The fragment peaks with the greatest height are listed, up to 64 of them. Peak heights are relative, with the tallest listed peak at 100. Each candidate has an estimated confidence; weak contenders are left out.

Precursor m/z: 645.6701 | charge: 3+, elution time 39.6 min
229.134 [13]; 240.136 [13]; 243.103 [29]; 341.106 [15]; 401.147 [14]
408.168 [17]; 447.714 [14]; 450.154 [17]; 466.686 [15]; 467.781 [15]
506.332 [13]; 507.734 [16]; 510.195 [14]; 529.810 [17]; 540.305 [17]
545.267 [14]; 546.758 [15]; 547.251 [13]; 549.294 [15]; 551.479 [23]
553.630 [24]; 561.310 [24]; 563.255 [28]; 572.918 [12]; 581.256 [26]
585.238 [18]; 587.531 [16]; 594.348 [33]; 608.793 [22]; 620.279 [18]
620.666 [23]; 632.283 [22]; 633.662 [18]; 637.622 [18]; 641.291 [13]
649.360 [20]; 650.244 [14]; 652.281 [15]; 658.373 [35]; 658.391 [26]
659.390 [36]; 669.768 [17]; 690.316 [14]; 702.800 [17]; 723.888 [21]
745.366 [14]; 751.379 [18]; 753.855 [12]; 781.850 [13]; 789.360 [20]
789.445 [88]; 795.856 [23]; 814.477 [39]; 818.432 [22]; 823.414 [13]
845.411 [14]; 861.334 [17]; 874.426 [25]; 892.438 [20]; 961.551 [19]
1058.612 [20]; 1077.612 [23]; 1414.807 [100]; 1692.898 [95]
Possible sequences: {"GANDYVEKPFGVGELLAR": "99%"}
Modified residues: none
Error: -0.7 ppm
Matched intensity: 37%
Backbone bonds with an ion: 9 of 17
Taxon: Caulobacter vibrioides
Stretches of unproven order: G1-N3, E7-K8, G11-V12, G13-L16, A17-R18
Peak annotations:
341.11,b(4)-NH3
529.81,y(10)++
581.26,b(11)-NH3++
620.28,b(6)
649.36,y(12)-H2O++
658.37,y(12)++
658.39,y(6)
789.45,y(14)++
814.48,y(8)
845.41,b(16)++
961.55,y(9)
1058.61,y(10)
1414.81,y(13)
1692.90,y(15)

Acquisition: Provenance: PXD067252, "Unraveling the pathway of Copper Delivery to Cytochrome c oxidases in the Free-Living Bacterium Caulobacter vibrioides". Sampled organism(s): Caulobacter vibrioides NA1000. Sample details: strain: NA1000; material: whole cells. The digest was prepared with trypsin. The spectra were recorded on timsTOF Pro.